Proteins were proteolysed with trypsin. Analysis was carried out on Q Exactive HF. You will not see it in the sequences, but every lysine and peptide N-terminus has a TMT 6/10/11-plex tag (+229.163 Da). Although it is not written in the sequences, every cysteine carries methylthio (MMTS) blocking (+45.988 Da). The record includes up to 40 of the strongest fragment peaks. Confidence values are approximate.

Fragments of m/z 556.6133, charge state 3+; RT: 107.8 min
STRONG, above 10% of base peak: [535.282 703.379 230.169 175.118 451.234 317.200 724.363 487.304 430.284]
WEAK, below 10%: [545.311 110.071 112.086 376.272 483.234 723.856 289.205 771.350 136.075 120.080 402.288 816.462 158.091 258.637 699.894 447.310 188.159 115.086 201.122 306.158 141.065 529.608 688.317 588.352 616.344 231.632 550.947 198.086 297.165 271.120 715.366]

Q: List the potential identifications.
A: SLGTDLM[+15.9949]NEMRR
Probability correct: 98%

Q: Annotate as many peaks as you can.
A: 112.09 immonium R-NH3 | 158.09 y1-NH3 | 175.12 y1 | 230.17 tag ion | 231.63 y3++ | 289.21 a1 | 317.20 b1 | 402.29 a2 | 430.28 b2 | 451.23 y7-CH4SO++ | 483.23 y7++ | 487.30 b3 | 535.28 parent-CH4SO+++ | 588.35 b4 | 688.32 y5-NH3 | 703.38 b5 | 816.46 b6

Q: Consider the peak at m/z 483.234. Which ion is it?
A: Ion: y7++. m/z: 483.234. Corresponds to the last 7 residues (LMNEMRR), charge 2+.

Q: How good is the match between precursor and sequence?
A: The error is -9.2 ppm, given a calculated m/z of 556.6184.